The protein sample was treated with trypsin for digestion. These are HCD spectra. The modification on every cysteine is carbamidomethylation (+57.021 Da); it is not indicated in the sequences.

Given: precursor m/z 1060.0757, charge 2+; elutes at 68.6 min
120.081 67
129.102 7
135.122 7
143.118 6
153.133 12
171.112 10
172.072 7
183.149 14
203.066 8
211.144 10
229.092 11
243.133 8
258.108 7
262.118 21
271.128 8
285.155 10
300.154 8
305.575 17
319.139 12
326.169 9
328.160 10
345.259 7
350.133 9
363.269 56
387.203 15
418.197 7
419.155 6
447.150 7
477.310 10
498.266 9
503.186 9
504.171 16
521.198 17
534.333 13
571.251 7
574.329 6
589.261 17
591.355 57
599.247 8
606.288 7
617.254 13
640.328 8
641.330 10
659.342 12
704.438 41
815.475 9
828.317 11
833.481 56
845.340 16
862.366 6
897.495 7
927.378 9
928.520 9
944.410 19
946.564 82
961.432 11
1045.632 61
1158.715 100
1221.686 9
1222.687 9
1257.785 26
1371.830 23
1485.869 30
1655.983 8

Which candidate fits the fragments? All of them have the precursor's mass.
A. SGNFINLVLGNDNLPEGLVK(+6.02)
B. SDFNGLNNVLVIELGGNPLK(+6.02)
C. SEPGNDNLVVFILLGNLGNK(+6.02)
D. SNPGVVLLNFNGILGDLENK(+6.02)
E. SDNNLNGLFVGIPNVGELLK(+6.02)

B (SDFNGLNNVLVIELGGNPLK(+6.02)).

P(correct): 99%
Peak assignments:
153.13  y1
363.27  y3
477.31  y4
534.33  y5
591.36  y6
704.44  y7
833.48  y8
946.56  y9
1045.63  y10
1158.72  y11
1257.79  y12
1371.83  y13
1485.87  y14
1655.98  y16
203.07  b2
350.13  b3
521.20  b5
862.37  b8
961.43  b9
135.12  y1-18
345.26  y3-18
574.33  y6-17
815.48  y8-18
447.15  b4-17
503.19  b5-18
504.17  b5-17
617.25  b6-17
845.34  b8-17
944.41  b9-17
143.12  int. GL-28
171.11  int. GL
172.07  int. NG
183.15  int. PL-28
211.14  int. PL
229.09  int. NN
243.13  int. IE
262.12  int. FN
285.16  int. NGL
300.15  int. ELG
319.14  int. FNG
328.16  int. NNV
120.08  immonium F